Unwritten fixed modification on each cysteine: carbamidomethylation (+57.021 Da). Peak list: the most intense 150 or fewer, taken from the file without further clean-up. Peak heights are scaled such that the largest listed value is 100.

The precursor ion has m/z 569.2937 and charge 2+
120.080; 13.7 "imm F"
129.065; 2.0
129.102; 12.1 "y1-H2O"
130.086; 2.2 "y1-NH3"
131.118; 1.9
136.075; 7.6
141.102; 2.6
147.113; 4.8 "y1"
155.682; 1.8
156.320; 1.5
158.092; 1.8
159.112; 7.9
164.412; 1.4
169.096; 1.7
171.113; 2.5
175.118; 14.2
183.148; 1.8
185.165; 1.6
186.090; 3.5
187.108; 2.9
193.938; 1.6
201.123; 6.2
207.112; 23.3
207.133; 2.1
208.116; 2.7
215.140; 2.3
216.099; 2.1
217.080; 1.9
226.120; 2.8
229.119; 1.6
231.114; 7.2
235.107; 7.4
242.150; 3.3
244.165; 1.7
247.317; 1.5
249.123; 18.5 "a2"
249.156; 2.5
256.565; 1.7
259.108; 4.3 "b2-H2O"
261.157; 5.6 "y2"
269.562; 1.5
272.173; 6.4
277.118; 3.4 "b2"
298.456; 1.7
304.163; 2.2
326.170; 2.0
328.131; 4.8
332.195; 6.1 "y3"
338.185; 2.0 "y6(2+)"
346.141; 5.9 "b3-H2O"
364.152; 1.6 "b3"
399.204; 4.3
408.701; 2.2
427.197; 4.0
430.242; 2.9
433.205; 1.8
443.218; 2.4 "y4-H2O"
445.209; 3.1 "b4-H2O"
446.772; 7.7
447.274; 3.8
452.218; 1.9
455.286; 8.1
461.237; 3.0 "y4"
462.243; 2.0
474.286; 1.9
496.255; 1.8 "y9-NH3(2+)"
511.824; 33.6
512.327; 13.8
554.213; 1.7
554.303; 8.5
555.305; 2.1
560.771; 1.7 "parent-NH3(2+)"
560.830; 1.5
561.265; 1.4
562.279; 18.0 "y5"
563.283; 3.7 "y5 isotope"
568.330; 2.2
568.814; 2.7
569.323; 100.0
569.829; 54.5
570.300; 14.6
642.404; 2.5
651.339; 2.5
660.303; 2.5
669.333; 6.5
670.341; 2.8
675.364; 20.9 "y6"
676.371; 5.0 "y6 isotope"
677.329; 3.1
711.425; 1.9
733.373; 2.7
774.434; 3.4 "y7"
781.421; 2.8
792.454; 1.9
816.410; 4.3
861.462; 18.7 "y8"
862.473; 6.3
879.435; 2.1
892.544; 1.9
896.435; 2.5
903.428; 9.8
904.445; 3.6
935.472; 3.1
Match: EFSVITEANK
Posterior probability: 99%
Precursor mass error: +1.3 ppm
Explained intensity: 25%
Cleavages seen: 8 of 9
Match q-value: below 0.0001
Species: Caenorhabditis elegans
Order taken from the database: E1-F2

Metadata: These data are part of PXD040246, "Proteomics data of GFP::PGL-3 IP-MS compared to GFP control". The sample was taken from Caenorhabditis elegans. Sample details: material: embryos; treatment: heat stress (26 °C); extract: GFP-Trap immunoprecipitation. Proteolysis was carried out with trypsin. The mass spectrometer used was Orbitrap Exploris 480, with HCD as the fragmentation method.